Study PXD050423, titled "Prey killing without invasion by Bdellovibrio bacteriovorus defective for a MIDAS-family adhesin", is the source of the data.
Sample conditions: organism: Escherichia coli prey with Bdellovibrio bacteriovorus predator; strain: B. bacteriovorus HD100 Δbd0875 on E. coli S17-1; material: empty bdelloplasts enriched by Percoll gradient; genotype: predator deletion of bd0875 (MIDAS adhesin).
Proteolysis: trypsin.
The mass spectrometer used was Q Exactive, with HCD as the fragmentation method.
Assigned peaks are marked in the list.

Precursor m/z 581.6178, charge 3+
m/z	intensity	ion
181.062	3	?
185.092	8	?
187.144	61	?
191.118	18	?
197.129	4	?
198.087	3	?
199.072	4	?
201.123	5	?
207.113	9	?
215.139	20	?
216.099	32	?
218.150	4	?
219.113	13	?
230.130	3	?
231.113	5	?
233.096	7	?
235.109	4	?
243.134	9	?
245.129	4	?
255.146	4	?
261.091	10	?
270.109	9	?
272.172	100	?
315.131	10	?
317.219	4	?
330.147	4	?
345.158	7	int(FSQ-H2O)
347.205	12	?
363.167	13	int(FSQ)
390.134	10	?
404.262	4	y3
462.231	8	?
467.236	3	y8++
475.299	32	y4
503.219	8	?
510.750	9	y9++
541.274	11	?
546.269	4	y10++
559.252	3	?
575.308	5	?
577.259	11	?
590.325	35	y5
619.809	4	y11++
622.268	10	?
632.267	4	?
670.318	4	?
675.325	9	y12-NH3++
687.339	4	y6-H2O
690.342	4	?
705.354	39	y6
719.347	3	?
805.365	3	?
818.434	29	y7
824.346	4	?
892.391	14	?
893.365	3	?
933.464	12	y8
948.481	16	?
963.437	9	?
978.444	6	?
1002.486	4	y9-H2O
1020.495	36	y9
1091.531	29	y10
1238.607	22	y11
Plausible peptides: {"AAFSQFASDLDDATRK": "near certain, 99%"}
Error: +2.5 ppm
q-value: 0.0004
Measured neutral mass: 1741.832 Da
Residues whose order the peaks leave open: A1-Q5, T14-K16